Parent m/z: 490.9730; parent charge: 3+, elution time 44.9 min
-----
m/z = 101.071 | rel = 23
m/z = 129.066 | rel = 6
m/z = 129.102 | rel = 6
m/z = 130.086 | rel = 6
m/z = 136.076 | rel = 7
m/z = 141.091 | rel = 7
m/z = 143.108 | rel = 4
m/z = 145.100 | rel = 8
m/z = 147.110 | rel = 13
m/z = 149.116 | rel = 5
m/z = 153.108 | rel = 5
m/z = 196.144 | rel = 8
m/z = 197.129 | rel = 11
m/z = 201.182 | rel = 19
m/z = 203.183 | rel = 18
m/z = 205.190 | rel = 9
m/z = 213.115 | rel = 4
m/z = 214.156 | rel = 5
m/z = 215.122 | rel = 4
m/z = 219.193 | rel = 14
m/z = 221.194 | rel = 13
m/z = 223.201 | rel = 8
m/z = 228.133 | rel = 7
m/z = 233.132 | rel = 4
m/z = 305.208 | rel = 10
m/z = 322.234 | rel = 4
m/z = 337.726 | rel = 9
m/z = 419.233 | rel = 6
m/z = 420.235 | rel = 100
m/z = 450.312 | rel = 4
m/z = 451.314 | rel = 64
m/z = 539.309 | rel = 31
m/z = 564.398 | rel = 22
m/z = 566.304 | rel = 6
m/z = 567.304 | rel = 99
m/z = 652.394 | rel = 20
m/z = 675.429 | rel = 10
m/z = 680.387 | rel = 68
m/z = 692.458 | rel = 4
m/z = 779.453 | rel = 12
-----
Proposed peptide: (+304.21)-DFLVQIK(+304.21), probability 99%
Mods: an iTRAQ 8-plex tag on the N-terminus and an iTRAQ 8-plex tag on K7 | Calculated mass: 1469.9067 Da | Explained intensity: 69% | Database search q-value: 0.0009 | Precursor neutral mass: 1469.897 Da
Peak labels: 101.071 -> Q immonium, 228.133 -> VQ internal, 305.208 -> tag ion, 420.235 -> b1, 451.314 -> y1, 539.309 -> a2, 564.398 -> y2, 567.304 -> b2, 652.394 -> a3, 675.429 -> y3-NH3, 680.387 -> b3, 692.458 -> y3, 779.453 -> b4

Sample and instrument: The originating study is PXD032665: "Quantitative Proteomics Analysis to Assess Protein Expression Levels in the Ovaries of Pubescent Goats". This sample is of Capra hircus origin. Ovarian proteins extracted, trypsin digested, iTRAQ labelled and pooled; Easy-nLC 1200 C18 nano-LC (60 min gradient) coupled to Orbitrap Exploris 480, nano-ESI positive, data-dependent acquisition with HCD. Sample details: strain: Anhui white goat; material: ovary; itraq mix: prepubertal and pubertal ovaries. For digestion, trypsin was used.